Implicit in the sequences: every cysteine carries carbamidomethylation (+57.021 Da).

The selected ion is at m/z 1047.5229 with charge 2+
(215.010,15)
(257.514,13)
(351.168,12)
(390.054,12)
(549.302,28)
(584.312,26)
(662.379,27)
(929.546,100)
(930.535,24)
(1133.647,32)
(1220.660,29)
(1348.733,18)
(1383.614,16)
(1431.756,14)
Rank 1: EGLSACQQSGFPAVLSSK(+72.02)R - 40%
Ion assignments: 549.302 (y4+) | 662.379 (y5+) | 929.546 (y8+) | 1133.647 (y10+) | 1220.660 (y11+) | 1348.733 (y12+)

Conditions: Source species: Homo sapiens. The sample: strain: HepG2; material: cells; health: hepatoblastoma; genotype: wild type; extract: lysine lactylation peptide enrichment (pan anti-Kla). The digestion used trypsin. The peptide ions were fragmented by HCD; the mass spectrometer was Q Exactive HF.